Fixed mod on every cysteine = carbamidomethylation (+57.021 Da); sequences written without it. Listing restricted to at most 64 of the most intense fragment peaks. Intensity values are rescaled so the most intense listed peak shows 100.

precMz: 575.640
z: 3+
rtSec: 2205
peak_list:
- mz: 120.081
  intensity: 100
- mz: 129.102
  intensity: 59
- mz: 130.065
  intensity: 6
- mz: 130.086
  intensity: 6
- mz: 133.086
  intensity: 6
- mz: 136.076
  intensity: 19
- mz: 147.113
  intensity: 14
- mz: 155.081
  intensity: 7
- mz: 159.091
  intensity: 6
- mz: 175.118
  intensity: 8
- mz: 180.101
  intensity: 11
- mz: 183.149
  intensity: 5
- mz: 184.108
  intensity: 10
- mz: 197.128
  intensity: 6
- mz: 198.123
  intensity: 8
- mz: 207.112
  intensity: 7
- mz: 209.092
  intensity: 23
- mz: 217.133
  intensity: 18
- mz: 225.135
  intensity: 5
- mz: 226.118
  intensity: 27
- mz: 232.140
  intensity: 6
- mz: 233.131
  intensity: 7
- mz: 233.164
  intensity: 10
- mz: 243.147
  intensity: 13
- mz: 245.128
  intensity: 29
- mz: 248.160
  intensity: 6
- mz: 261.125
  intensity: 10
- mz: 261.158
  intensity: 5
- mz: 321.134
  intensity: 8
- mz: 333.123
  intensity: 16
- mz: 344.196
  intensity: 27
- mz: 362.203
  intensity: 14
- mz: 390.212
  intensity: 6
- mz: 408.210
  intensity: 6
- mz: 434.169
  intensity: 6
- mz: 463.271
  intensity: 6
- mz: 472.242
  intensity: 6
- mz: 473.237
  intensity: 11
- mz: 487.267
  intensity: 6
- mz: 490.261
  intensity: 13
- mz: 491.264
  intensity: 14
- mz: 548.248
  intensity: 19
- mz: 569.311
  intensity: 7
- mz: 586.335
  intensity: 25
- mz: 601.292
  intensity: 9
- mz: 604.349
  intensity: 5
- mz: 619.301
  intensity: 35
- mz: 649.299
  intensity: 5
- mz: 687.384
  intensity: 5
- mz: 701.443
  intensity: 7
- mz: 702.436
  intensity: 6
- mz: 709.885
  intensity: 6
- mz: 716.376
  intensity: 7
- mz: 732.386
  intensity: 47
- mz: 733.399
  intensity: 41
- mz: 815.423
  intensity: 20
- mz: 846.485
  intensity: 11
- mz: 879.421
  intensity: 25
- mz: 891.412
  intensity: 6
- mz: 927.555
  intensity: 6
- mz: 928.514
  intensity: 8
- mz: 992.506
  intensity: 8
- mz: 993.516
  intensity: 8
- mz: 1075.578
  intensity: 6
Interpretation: NKPFVFLM[Oxidation]IEQNTK (secure, 99%)
Chemical formula: C79H125N19O22S | Intensity explained: 73% | Source protein: Alpha-1-antitrypsin (SERPINA1, P01009) | Protein positions: 391-404 | Organism: Homo sapiens | Measured neutral mass: 1723.898 Da | Residues whose order the peaks leave open: N1-K2, P3-F4
Assigned peaks: [(147.11, "y1"), (248.16, "y2"), (362.20, "y3"), (490.26, "y4"), (619.30, "y5"), (732.39, "y6"), (879.42, "y7"), (992.51, "y8"), (243.15, "b2"), (487.27, "b4"), (586.34, "b5"), (733.40, "b6"), (846.49, "b7"), (993.52, "b8"), (129.10, "y1-18"), (130.09, "y1-17"), (344.20, "y3-18"), (473.24, "y4-17"), (601.29, "y5-18"), (815.42, "y7-64"), (928.51, "y8-64"), (1075.58, "y9-64"), (225.14, "b2-18"), (226.12, "b2-17"), (569.31, "b5-17"), (716.38, "b6-17"), (217.13, "PF-28 internal"), (233.13, "LM[Oxidation]-28 internal"), (233.16, "FL-28 internal"), (245.13, "PF internal"), (261.13, "LM[Oxidation] internal"), (261.16, "FL internal"), (491.26, "PFVF internal"), (604.35, "PFVFL internal"), (120.08, "immonium F")]

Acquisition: Species sampled: Homo sapiens. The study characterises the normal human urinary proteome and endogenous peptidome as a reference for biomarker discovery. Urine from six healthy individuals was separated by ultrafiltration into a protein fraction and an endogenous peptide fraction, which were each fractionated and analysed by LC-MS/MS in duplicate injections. Sample conditions: material: urine; clinical group: healthy; extract: protein fraction (ultrafiltration retentate, digested); fraction: fraction 6; method: LC-MS/MS, Q Exactive. The technique used to fragment the peptides was HCD.